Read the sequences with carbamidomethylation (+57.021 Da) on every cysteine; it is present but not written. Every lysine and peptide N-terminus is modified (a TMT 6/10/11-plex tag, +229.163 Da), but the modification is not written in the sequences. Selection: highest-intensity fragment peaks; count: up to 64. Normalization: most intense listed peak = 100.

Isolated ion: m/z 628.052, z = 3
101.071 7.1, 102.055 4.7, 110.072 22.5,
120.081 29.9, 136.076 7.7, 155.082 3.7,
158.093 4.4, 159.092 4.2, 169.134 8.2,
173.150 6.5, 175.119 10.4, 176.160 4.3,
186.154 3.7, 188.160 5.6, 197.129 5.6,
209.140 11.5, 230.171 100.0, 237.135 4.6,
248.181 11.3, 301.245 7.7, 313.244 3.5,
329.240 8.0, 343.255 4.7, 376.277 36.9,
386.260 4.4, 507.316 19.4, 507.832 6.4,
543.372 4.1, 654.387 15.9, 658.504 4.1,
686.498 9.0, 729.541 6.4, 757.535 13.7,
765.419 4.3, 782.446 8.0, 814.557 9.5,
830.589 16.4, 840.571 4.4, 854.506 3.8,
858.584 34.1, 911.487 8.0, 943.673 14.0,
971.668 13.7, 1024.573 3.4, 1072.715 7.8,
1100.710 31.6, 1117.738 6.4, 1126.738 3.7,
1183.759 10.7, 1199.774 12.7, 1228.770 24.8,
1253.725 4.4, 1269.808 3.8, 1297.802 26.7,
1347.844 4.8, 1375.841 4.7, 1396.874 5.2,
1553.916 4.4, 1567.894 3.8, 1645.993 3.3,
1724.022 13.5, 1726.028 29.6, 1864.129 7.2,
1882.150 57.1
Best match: VKATIEQFMK
Estimated confidence: secure, 99%
Modifications: only the fixed ones
Chemical formula: C78[13C]12H151N16[15N]3O21S
Theoretical neutral mass: 1881.1366 Da
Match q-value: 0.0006
Source protein: BAG family molecular chaperone regulator 1 (BAG1, Q99933)
Position in protein: 278-287
Species: Homo sapiens
Neutral mass: 1881.134 Da
Interpreted peaks: 101.071 is Imm-Q, 102.055 is Imm-E, 120.081 is Imm-F, 230.171 is intact tag, 301.245 is a1, 329.240 is b1, 376.277 is y1, 507.316 is y2, 654.387 is y3, 658.504 is a2, 686.498 is b2, 729.541 is a3, 757.535 is b3, 765.419 is y4-NH3, 782.446 is y4, 830.589 is a4, 840.571 is b4-H2O, 858.584 is b4, 911.487 is y5, 943.673 is a5, 971.668 is b5, 1024.573 is y6, 1072.715 is a6, 1100.710 is b6, 1228.770 is b7, 1347.844 is a8, 1375.841 is b8, 1553.916 is y9, 1882.150 is prec

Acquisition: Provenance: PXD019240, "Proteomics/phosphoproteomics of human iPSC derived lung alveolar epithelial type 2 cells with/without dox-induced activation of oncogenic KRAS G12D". Taxon: Homo sapiens. Digestion was done with trypsin. Data were collected on Q Exactive HF-X. Processing: isotope clusters collapsed and converted to charge 1; other peaks left as measured.